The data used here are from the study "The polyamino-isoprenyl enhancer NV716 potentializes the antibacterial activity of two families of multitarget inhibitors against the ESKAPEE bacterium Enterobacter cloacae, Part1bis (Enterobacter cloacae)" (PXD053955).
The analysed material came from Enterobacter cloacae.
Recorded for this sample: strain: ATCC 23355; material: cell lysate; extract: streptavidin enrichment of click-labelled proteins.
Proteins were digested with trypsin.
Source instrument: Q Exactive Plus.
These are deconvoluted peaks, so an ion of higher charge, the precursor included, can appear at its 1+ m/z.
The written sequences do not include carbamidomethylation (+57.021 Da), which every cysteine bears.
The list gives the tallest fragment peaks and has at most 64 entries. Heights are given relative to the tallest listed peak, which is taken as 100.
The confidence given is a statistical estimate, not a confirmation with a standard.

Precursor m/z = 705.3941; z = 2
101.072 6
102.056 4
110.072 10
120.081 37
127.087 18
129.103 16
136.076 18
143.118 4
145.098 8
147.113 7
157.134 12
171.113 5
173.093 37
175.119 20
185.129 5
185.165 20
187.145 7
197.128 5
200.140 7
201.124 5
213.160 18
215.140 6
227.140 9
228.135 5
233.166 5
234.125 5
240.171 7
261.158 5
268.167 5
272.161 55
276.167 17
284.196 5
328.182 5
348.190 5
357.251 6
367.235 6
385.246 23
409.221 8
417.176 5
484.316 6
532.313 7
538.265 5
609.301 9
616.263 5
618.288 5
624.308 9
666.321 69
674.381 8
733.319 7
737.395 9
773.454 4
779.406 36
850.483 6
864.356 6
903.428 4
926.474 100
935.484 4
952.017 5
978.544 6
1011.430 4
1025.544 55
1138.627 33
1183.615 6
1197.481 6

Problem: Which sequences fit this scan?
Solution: TAVLVFLGAEYAR, 99%

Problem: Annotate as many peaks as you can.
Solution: 102.056: immonium E, 120.081: immonium F, 136.076: immonium Y, 143.118: AV-CO internal, 145.098: a2+, 171.113: AV internal, 173.093: b2+, 175.119: y1+, 185.165: VL-CO internal, 213.160: VL internal, 233.166: FL-CO internal, 261.158: FL internal, 272.161: b3+, 284.196: AVL internal, 357.251: a4+, 367.235: b4-H2O+, 385.246: b4+, 409.221: y3+, 484.316: b5+, 538.265: y4+, 609.301: y5+, 666.321: y6+, 779.406: y7+, 926.474: y8+, 1025.544: y9+, 1138.627: y10+

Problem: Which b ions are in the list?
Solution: b2, b3, b4 and b5.

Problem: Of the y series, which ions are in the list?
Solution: y1, y3, y4, y5, y6, y7, y8, y9 and y10.